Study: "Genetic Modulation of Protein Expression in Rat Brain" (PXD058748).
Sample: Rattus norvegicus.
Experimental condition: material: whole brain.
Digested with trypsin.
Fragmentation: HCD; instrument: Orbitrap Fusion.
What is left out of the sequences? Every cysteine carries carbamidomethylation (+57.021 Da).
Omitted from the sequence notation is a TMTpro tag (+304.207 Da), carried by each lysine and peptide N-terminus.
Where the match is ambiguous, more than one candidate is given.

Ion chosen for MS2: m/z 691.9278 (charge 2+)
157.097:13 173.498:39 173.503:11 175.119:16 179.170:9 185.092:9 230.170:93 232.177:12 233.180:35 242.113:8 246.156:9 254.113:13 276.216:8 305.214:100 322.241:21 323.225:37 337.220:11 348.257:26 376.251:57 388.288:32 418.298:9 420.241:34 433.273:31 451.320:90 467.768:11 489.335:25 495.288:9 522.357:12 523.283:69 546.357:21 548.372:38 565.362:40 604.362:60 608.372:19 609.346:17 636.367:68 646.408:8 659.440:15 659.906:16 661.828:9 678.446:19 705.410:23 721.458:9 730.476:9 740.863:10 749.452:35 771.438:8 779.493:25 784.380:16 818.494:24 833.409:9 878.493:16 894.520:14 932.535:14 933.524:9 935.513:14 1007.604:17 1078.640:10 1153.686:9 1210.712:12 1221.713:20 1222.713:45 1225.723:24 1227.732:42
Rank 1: ALDTLNK [near certain]
Theoretical neutral mass: 1381.8426 Da
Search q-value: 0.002
Measured neutral mass: 1381.841 Da
Residues whose order the peaks leave open: none
Labelled peaks:
305.214 intact tag
451.320 y1
604.362 b3
376.251 b1
565.362 y2
348.257 a1
779.493 y4
489.335 b2
818.494 b5
705.410 b4
678.446 y3
1007.604 y6
932.535 b6
894.520 y5